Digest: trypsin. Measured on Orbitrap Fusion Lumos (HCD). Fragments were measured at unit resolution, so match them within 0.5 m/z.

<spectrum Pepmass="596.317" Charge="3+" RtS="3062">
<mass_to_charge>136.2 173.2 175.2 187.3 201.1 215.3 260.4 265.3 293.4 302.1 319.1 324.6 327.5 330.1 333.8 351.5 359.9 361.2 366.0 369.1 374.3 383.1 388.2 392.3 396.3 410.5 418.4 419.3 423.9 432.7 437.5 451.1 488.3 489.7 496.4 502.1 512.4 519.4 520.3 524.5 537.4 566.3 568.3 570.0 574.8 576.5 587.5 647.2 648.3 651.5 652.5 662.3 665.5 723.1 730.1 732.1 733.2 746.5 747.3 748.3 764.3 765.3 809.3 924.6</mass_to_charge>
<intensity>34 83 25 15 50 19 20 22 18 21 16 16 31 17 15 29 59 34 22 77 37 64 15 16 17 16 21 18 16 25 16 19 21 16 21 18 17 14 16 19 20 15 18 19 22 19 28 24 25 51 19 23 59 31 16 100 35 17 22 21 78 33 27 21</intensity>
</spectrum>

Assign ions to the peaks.
488.3 y4, 651.5 y5 +Y, 809.3 y7 +SA, 924.6 y8 +D, 512.4 y9^2 +V, 537.4 b4, 665.5 b5 +Q, 383.1 b6^2 +V, 489.7 b8^2 +VD, 647.2 b5-H2O, 648.3 b5-NH3, 746.5 b6-H2O, 747.3 b6-NH3, 524.5 b9-H2O^2, 201.1 a2, 520.3 b4-NH3 or y13^3, 764.3 b6 or b13^2, 136.2 Y immonium, 652.5 y5 M+1

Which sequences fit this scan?
  EVHK[+43.0058]QVVDSAYEVIK [probable]

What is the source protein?
L-lactate dehydrogenase A chain (Ldha, P06151, Mus musculus), residues 229 to 243.

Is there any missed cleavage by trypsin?
No, none.

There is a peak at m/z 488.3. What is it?
The m/z 488.3 peak is y4, meaning the last 4 residues (EVIK), charge 1+.

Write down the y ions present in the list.
y4, y5, y7, y8 and y9.